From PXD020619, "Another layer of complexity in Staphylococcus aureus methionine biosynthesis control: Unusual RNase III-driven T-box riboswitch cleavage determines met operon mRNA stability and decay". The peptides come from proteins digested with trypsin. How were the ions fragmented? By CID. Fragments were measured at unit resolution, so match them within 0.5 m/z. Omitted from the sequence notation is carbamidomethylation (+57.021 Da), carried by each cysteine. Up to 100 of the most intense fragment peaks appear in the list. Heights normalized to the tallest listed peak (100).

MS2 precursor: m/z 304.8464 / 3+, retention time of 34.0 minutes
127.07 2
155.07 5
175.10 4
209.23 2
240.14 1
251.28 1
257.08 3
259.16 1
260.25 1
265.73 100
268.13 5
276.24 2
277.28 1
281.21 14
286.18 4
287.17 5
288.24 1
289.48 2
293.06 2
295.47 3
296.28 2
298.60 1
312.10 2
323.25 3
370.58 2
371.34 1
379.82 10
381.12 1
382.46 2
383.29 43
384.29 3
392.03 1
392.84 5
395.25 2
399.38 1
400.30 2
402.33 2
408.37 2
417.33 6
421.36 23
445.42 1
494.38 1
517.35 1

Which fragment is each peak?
{"155.07": "y1 +K(+8)", "268.13": "y2 +L", "383.29": "y3 +D", "392.84": "y6++ +HQK(+8)", "265.73": "b5++", "323.25": "b6++ +D", "379.82": "b7++ +L", "384.29": "y3 isotope"}

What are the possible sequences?
GAHQK(+8)DLK(+8) [near certain]

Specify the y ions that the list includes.
y1, y2, y3 and y6.

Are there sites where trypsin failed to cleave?
No missed sites.

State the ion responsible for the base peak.
m/z 265.73: b5++, the first 5 residues (GAHQK), charge 2+.